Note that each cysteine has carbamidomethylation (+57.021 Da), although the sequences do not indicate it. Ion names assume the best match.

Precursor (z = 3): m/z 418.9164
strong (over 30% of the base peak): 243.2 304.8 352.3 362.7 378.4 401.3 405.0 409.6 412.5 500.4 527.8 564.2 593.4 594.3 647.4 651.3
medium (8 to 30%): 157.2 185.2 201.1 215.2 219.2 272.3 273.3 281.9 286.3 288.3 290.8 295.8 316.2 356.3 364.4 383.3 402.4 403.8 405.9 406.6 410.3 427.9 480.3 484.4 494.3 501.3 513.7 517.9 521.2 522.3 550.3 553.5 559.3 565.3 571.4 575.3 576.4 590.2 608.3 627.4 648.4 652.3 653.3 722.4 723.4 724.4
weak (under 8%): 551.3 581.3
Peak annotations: [(288.3, "y2"), (401.3, "y3"), (500.4, "y4"), (647.4, "y5"), (559.3, "y9++"), (608.3, "b5"), (304.8, "b5++"), (378.4, "b6++"), (427.9, "b7++"), (484.4, "b8++"), (157.2, "y1-H2O"), (383.3, "y3-H2O"), (352.3, "a3"), (402.4, "y3 isotope"), (501.3, "y4 isotope"), (648.4, "y5 isotope")]
Ranked matches:
1) HKNLDFVIIR | firm, 98%
Mass error: +2.3 ppm | Bonds covered: 5 of 9 | Neutral mass: 1253.727 Da

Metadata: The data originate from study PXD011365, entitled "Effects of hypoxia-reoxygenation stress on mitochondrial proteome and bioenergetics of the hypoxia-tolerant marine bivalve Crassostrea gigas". The sample comes from Magallana gigas. The digesting enzyme was trypsin. Fragments were measured at unit resolution, so match them within 0.5 m/z.